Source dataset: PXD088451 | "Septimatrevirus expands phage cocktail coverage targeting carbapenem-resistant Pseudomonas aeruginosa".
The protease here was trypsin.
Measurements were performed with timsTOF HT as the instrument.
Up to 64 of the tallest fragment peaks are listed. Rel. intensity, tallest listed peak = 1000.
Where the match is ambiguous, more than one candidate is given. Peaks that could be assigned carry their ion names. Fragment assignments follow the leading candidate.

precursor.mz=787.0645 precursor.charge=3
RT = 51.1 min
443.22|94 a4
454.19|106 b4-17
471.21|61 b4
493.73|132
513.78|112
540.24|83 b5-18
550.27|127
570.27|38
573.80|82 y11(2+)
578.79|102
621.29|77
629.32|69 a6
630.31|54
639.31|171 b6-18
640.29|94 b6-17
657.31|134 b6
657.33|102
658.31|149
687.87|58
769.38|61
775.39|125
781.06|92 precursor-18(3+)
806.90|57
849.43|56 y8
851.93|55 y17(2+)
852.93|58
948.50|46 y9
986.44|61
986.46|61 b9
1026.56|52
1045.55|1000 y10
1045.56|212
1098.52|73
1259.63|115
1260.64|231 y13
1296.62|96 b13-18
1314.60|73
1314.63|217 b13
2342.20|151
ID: QENVSVSQNIGGTPVTSQTGEVK (90%)
Chemical formula: C97H163N29O39
Calculated monoisotopic mass: 2358.1663 Da
Precursor error: +2.3 ppm
Cleavages seen: 8 of 22
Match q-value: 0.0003
Observed mass: 2358.172 Da